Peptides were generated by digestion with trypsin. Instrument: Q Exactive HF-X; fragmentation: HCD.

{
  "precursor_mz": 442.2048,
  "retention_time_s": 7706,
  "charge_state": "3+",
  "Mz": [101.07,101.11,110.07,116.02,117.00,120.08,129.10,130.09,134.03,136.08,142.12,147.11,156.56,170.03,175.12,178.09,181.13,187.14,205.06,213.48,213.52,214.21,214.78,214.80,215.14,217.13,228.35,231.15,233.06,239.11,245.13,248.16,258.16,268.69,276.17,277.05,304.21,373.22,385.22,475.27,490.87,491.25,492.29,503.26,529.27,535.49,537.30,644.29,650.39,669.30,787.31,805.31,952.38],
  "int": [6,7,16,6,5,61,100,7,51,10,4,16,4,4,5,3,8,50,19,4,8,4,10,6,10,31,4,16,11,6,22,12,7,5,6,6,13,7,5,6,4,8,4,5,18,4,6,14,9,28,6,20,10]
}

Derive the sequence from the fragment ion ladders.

Converting the precursor at m/z 442.2048 (3+) to neutral mass gives 1323.593 Da.

Take water plus a proton (19.018) as the start and read the y series from the C-terminus:
y1 147.11: +128.09 = K
y2 248.16: +101.05 = T
y3 385.22: +137.06 = H
y5 529.27: +144.05 = a gap that may be G + S (this step gives no order)
y6 644.29: +115.02 = D
y7 805.31: +161.02 = C(+58.01)
y8 952.38: +147.07 = F
What remains between the final y ion and the whole peptide (MH+)? 372.22 = an unread stretch

We read the b series from the N-terminus, starting from a proton (1.007):
b2 276.17: +275.16 = a gap that may be F + K (this step gives no order)
b3 373.22: +97.05 = P

What the steps support is [275.16]PFC[Carboxymethyl]D[144.05]HTK; they leave the rest open.

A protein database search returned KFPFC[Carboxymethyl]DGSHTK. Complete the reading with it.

275.16 = KF (calculated 275.163)
144.05 = GS (calculated 144.053)
Calculated mass 1323.592 Da; observed 1323.593 Da.

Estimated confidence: 0.99
Annotated peaks: 101.11 a1; 110.07 imm(H); 120.08 imm(F); 129.10 y1-H2O; 130.09 y1-NH3; 147.11 y1; 248.16 y2; 258.16 b2-H2O; 276.17 b2; 373.22 b3; 385.22 y3; 503.26 b4-NH3; 529.27 y5; 644.29 y6; 787.31 y7-H2O; 805.31 y7; 952.38 y8